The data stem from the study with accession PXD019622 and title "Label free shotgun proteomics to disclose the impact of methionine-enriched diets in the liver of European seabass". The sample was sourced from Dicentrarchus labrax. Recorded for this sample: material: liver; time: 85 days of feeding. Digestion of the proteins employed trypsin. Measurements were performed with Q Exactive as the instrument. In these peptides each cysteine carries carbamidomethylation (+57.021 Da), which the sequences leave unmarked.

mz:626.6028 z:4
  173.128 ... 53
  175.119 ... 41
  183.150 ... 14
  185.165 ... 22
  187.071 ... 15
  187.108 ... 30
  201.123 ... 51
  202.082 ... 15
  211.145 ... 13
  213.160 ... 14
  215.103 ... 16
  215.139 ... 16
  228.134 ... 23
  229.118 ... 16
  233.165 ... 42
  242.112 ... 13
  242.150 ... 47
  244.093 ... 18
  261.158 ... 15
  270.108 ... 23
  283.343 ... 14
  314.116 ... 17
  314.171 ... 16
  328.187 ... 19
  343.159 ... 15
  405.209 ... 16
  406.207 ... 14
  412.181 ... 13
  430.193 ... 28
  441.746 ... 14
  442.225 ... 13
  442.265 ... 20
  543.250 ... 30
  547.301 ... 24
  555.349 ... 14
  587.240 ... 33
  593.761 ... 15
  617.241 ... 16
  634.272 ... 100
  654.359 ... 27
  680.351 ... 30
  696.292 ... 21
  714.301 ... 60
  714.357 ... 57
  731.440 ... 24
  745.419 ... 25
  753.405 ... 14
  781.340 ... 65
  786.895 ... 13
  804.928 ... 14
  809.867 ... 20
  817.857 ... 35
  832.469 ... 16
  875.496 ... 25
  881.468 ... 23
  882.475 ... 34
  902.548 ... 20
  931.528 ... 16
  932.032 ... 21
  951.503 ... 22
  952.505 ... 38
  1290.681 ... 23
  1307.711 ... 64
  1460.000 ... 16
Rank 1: ISGGLDVLAEKLPNLTHLNLSGNK
Match probability: 0.90
Modified residues: none
Calculated monoisotopic mass: 2502.3806 Da
Bonds covered: 7 of 23
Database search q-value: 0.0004
From protein: Acidic leucine-rich nuclear phosphoprotein 32 family member (anp32b, A0A8C4ESU6)
Species: Dicentrarchus labrax
Measured neutral mass: 2502.382 Da
Residues the ladder does not order: I1-S2, G3-V7, L8-L12, P13-T16, L18-L20, S21-G22, N23-K24
Ion assignments: y2 261.158, y4 405.209, y7 745.419, y8 882.475, y8²⁺ 441.746, y12 1307.711, y12²⁺ 654.359, y17²⁺ 931.528, b2 201.123, y12-NH3 1290.681, a2 173.128, int(SGG) 202.082, int(GGL) 228.134, int(LAE) 314.171, int(LDV) 328.187, int(GGLD) 343.159, int(LAEK) 442.265, y17²⁺ 13C 932.032